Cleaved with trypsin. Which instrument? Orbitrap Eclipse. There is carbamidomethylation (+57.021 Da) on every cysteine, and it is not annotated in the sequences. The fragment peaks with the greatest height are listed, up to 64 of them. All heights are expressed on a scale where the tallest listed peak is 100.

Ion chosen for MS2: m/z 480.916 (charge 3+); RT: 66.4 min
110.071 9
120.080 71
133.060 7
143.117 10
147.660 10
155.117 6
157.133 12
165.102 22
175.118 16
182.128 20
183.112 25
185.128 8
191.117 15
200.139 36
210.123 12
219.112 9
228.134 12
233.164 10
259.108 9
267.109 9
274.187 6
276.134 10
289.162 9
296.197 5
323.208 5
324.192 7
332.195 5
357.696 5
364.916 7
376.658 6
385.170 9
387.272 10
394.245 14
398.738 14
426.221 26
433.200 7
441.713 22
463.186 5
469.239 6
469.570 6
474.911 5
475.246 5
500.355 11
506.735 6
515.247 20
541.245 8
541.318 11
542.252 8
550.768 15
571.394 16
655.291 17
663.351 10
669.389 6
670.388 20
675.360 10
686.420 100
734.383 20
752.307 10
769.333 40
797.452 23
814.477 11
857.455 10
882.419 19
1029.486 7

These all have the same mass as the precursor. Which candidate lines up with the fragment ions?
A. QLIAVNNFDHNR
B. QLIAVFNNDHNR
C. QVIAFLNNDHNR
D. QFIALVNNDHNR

C, namely QVIAFLNNDHNR. The b and y ion matches total 4 for A, 7 for B, 13 for C and 8 for D.

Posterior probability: 0.99
Fragment ions: 175.118 [y1], 289.162 [y2], 426.221 [y3], 541.245 [y4], 655.291 [y5], 769.333 [y6], 385.170 [y6++], 882.419 [y7], 441.713 [y7++], 1029.486 [y8], 515.247 [y8++], 550.768 [y9++], 228.134 [b2], 752.307 [y6-NH3], 376.658 [y6-NH3++], 433.200 [y7-NH3++], 506.735 [y8-NH3++], 542.252 [y9-NH3++], 210.123 [b2-H2O], 323.208 [b3-H2O], 324.192 [b3-NH3], 394.245 [b4-H2O], 541.318 [b5-H2O], 200.139 [a2], 474.911 [precursor-H2O+++], 475.246 [precursor-NH3+++], 157.133 [int. IA-CO], 185.128 [int. IA], 191.117 [int. AF-CO], 219.112 [int. AF], 332.195 [int. IAF], 110.071 [imm(H)], 120.080 [imm(F)]